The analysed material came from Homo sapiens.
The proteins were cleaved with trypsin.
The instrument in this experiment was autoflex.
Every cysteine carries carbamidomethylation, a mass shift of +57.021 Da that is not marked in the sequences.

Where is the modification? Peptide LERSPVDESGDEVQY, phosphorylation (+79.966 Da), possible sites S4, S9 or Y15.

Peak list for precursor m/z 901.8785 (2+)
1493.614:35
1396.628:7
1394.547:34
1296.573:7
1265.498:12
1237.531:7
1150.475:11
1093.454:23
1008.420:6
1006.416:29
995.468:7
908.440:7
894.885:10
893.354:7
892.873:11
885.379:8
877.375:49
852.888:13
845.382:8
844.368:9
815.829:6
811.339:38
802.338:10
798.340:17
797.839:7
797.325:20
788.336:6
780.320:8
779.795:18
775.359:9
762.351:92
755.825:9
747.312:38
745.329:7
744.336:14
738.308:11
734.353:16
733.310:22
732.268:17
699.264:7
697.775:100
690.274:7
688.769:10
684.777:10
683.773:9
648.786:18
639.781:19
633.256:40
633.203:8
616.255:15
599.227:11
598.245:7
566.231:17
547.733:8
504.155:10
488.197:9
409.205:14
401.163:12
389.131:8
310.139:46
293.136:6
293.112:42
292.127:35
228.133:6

The site that agrees with y7 at 797.325, b7 at 877.375 and b8 at 1006.416 is S4 and not S9. When tested against y2 at 310.139, b12 2+ at 697.775 and b7 at 877.375, the placement at S4 holds and the placement at Y15 does not. Site = S4; peptide = LERS(+79.97)PVDESGDEVQY.

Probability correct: 99%
Identified fragments: {"internal VQ": 228.133, "y2-H2O": 292.127, "y2-NH3": 293.112, "y2": 310.139, "internal DESG": 389.131, "internal GDEV": 401.163, "y3": 409.205, "b4": 566.231, "b11 2+": 633.256, "b12-H3PO4 2+": 648.786, "b12-H2O 2+": 688.769, "b12 2+": 697.775, "a6": 734.353, "b13-H2O 2+": 738.308, "b6-H2O": 744.336, "b6-NH3": 745.329, "b13 2+": 747.312, "b6": 762.351, "y7": 797.325, "b14-H2O 2+": 802.338, "b14 2+": 811.339, "parent-H3PO4 2+": 852.888, "b7": 877.375, "parent-H2O 2+": 892.873, "parent-NH3 2+": 893.354, "b8-H3PO4": 908.440, "b9-H3PO4": 995.468, "b8": 1006.416, "b9": 1093.454, "b10": 1150.475, "y11": 1237.531, "b11": 1265.498, "b12-H3PO4": 1296.573, "b12": 1394.547, "b13": 1493.614}